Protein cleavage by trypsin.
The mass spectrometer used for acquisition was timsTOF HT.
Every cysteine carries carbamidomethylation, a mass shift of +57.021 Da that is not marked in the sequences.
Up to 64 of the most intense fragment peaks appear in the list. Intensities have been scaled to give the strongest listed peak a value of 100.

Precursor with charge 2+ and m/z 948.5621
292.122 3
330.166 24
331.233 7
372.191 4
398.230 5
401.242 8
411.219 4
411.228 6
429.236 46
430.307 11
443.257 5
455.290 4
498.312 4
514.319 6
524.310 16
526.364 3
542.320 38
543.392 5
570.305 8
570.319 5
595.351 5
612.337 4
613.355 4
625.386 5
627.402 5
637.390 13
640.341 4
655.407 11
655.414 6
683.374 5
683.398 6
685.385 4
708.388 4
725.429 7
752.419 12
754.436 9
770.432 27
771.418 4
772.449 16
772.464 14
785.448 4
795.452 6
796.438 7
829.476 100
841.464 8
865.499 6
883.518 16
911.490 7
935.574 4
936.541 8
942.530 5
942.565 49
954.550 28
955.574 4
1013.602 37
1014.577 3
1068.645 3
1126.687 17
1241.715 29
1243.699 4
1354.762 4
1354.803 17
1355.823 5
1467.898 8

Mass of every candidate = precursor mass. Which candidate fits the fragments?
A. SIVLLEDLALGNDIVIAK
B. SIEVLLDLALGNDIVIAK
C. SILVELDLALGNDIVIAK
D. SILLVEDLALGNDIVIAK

Chosen: B (SIEVLLDLALGNDIVIAK).

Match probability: 99%
Peak identities: 829.476: y8, 942.565: y9, 429.236: b4, 542.320: b5, 1013.602: y10, 1241.715: y12, 954.550: b9, 770.432: b7, 330.166: b3, 1126.687: y11, 1354.803: y13, 883.518: b8, 524.310: b5-H2O, 772.464: y7, 637.390: b6-H2O, 752.419: b7-H2O, 430.307: y4, 655.407: b6, 754.436: y7-H2O, 401.242: a4, 936.541: b9-H2O, 1467.898: y14, 331.233: y3, 725.429: y14-H2O^2, 865.499: b8-H2O, 411.228: b4-H2O, 543.392: y5, 455.290: IEVL internal, 526.364: y5-NH3